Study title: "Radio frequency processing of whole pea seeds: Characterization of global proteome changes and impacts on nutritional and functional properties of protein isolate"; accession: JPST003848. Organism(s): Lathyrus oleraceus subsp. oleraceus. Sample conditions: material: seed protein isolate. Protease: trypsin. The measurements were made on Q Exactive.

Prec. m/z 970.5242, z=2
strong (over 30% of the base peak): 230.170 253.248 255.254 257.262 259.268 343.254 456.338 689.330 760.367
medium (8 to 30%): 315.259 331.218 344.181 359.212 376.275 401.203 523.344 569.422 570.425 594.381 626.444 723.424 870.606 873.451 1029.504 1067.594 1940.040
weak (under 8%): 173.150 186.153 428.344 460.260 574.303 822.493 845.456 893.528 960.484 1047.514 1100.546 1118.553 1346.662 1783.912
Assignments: y1 +K(+229.16) = 376.28, y2 +F = 523.34, y3 +A = 594.38, y4 +E = 723.42, y5 +V = 822.49, y6 +A = 893.53, y8 +SS = 1067.59, b1 +(+229.16)-E = 359.21, b2 +T = 460.26, b3 +N = 574.30, b4 +D = 689.33, b5 +A = 760.37, b6 +I = 873.45, b7 +S = 960.48, b8 +S = 1047.51, b9 +A = 1118.55, b11 +VE = 1346.66, b8-H2O = 1029.50, b9-H2O = 1100.55, a1 = 331.22, a6 = 845.46, prec = 1940.04, tag ion = 230.17
Possible peptides:
  (+229.16)-ETNDAISSAVEAFK(+229.16) [0.99]
Modified residues: a TMT 6/10/11-plex tag on the N-terminus and a TMT 6/10/11-plex tag on K14 | Molecular formula: C79[13C]8H140N18[15N]2O29 | Monoisotopic mass: 1939.0304 Da | Cleavages seen: 13 of 13 | Residues the ladder does not order: none